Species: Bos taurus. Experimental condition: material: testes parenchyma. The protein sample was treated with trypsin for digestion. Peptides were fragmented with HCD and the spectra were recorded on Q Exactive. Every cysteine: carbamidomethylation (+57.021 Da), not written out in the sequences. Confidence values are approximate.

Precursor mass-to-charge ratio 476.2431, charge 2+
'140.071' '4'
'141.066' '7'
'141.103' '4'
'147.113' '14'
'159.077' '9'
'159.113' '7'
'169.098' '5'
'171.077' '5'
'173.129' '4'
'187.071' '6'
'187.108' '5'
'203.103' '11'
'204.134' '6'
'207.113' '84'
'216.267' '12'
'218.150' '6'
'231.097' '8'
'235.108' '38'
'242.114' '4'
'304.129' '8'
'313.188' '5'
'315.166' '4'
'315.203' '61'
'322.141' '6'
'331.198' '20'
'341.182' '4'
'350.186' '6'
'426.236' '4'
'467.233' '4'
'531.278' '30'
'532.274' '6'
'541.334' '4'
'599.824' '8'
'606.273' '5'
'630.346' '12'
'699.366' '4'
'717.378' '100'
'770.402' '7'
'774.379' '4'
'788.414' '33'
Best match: YASVSEPAK (very strong)
PTMs: none | Chemical formula: C42H66N10O15 | Intensity explained: 79% | Backbone bonds with an ion: 7 of 8 | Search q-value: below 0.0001 | Source protein: Phospholipase A-2-activating protein (PLAA, A7Z055) | Protein's organism: Bos taurus | Order not fixed by the main ion series: S5-E6
Identified fragments:
'140.071' '4' <n/a>
'141.066' '7' <int(AS-H2O)>
'141.103' '4' <int(PA-CO)>
'147.113' '14' <y1>
'159.077' '9' <int(AS)>
'159.113' '7' <int(SV-CO)>
'169.098' '5' <int(PA)>
'171.077' '5' <n/a>
'173.129' '4' <n/a>
'187.071' '6' <n/a>
'187.108' '5' <int(SV)>
'203.103' '11' <n/a>
'204.134' '6' <n/a>
'207.113' '84' <a2>
'216.267' '12' <n/a>
'218.150' '6' <y2>
'231.097' '8' <n/a>
'235.108' '38' <b2>
'242.114' '4' <n/a>
'304.129' '8' <b3-H2O>
'313.188' '5' <n/a>
'315.166' '4' <n/a>
'315.203' '61' <y3>
'322.141' '6' <b3>
'331.198' '20' <n/a>
'341.182' '4' <n/a>
'350.186' '6' <y7-H2O++>
'426.236' '4' <y4-H2O>
'467.233' '4' <precursor-H2O++>
'531.278' '30' <y5>
'532.274' '6' <n/a>
'541.334' '4' <n/a>
'599.824' '8' <n/a>
'606.273' '5' <n/a>
'630.346' '12' <y6>
'699.366' '4' <y7-H2O>
'717.378' '100' <y7>
'770.402' '7' <y8-H2O>
'774.379' '4' <n/a>
'788.414' '33' <y8>